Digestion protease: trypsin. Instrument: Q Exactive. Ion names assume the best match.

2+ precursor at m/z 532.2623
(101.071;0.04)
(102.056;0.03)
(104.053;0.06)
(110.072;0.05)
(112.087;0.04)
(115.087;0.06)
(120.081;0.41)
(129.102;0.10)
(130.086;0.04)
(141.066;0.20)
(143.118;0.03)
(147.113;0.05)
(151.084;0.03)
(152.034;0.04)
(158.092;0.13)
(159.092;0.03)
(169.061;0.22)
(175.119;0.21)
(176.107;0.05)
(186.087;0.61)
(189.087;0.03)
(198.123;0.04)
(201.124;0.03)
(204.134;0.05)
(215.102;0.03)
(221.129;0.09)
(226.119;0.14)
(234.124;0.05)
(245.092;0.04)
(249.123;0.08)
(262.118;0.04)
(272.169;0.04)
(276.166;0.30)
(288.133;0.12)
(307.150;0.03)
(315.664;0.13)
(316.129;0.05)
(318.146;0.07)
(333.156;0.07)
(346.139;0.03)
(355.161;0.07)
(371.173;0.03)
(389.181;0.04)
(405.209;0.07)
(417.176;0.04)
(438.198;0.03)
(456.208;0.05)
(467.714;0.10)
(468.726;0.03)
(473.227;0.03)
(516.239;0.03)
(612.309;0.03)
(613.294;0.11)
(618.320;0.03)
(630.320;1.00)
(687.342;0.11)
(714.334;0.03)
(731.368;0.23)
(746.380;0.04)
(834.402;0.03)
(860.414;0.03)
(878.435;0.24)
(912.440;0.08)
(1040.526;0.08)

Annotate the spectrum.
- y5, 630.320
- b2, 186.087
- immonium F, 120.081
- y2, 276.166
- y7, 878.435
- y6, 731.368
- b2-NH3, 169.061
- y1, 175.119
- internal-PQ, 226.119
- y5^2, 315.664
- a2, 158.092
- y5-NH3, 613.294
- internal-FT-CO, 221.129
- internal-FT, 249.123
- b3, 333.156
- y3, 405.209
- internal-PQE, 355.161
- internal-NF-CO, 234.124
- b3-NH3, 316.129
- internal-TPQE, 456.208
- immonium Q, 101.071
- internal-NF, 262.118
- b4-NH3, 417.176
- immonium R-NH3, 112.087
- internal-PQ-CO, 198.123
- immonium E, 102.056
- y5-H2O, 612.309
- y4-NH3, 516.239
- y6-NH3, 714.334
- y5-NH3^2, 307.150

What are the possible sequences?
ANFTPQETR
How sure: 99%
Next best: -